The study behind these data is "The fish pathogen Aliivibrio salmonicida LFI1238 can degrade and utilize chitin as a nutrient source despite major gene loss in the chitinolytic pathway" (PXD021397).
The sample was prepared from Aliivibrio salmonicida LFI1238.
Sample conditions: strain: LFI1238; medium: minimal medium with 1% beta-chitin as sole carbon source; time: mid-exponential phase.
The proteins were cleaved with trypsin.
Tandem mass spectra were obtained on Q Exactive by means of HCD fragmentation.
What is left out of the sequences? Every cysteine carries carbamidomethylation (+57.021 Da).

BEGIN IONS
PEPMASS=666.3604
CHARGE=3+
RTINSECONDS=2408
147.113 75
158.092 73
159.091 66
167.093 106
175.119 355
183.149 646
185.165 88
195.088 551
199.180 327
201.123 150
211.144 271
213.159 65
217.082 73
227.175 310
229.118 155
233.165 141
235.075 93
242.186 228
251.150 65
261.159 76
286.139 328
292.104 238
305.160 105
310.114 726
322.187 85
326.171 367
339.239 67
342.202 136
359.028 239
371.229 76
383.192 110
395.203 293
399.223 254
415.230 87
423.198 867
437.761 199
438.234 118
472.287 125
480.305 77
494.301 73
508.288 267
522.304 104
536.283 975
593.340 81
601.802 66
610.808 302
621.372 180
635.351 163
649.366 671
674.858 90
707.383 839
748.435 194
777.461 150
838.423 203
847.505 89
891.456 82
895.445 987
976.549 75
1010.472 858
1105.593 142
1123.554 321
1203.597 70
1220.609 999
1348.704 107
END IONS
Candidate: HGDIILKPLDGMGGASIFR
Probability: 99%
Lower-ranked matches: none close
Matched intensity: 87%; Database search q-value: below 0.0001; Neutral mass: 1996.059 Da
Fragment annotation: 175.119 y1 | 322.187 y2 | 522.304 y4 | 593.340 y5 | 707.383 y7 | 838.423 y8 | 895.445 y9 | 1010.472 y10 | 1123.554 y11 | 1220.609 y12 | 610.808 y12²⁺ | 1348.704 y13 | 674.858 y13²⁺ | 195.088 b2 | 310.114 b3 | 423.198 b4 | 536.283 b5 | 649.366 b6 | 777.461 b7 | 437.761 b8²⁺ | 494.301 b9²⁺ | 158.092 y1-NH3 | 305.160 y2-NH3 | 601.802 y12-H2O²⁺ | 292.104 b3-H2O | 167.093 a2 | 395.203 a4 | 508.288 a5 | 621.372 a6 | 183.149 int. PL-CO | 199.180 int. II-CO | 201.123 int. SI | 211.144 int. PL | 227.175 int. II | 229.118 int. DI | 233.165 int. IF-CO | 242.186 int. LK | 261.159 int. IF | 286.139 int. GDI | 326.171 int. PLD | 339.239 int. LKP | 342.202 int. DII | 383.192 int. PLDG | 399.223 int. GDII